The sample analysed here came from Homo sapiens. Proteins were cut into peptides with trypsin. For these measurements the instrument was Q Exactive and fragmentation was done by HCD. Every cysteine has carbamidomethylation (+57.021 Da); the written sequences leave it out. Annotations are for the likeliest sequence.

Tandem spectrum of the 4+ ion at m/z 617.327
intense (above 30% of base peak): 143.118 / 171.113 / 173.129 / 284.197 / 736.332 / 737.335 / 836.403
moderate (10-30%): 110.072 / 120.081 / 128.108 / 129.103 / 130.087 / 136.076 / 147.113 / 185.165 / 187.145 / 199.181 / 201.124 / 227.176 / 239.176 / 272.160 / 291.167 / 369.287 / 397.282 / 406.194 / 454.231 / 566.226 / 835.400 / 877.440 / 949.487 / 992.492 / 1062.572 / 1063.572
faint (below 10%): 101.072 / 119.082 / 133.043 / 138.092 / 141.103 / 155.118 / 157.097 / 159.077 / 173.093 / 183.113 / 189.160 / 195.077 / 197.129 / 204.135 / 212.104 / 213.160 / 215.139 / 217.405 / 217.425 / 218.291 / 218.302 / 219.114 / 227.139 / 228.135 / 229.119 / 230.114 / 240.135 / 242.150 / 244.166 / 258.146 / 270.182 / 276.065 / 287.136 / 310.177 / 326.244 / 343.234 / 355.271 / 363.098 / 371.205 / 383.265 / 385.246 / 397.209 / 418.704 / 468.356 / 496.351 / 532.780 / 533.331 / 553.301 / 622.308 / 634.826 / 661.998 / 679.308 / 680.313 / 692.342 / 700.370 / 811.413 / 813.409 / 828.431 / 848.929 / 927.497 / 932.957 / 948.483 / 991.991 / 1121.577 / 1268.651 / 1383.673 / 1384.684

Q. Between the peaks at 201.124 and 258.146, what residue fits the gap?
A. The residue matching the gap of 57.022 is glycine (G), residue mass 57.021.

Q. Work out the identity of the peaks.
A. 101.07 = immonium Q; 110.07 = immonium H; 120.08 = immonium F; 129.10 = y1-H2O; 130.09 = y1-NH3; 136.08 = immonium Y; 147.11 = y1; 173.13 = a2; 183.11 = b2-H2O; 201.12 = b2; 240.14 = b3-H2O; 258.15 = b3; 272.16 = int. TGI; 284.20 = int. GII; 287.14 = int. TQG; 310.18 = y2; 371.21 = int. GAK(gg); 385.25 = int. TGII; 397.21 = y3; 454.23 = y4; 532.78 = y9++; 553.30 = y5; 634.83 = y11++; 692.34 = y12++; 700.37 = y6; 813.41 = y13++; 828.43 = y7; 848.93 = y14++; 877.44 = y15++; 927.50 = y8; 932.96 = y16-NH3++; 991.99 = y17++; 992.49 = y17++ 13C; 1121.58 = y10; 1268.65 = y11; 1383.67 = y12; 1384.68 = y12 13C

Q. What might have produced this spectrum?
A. VTGIITQGAK(gg)DFGHVQFVGSYK
Estimated probability: 99%
Close rivals: none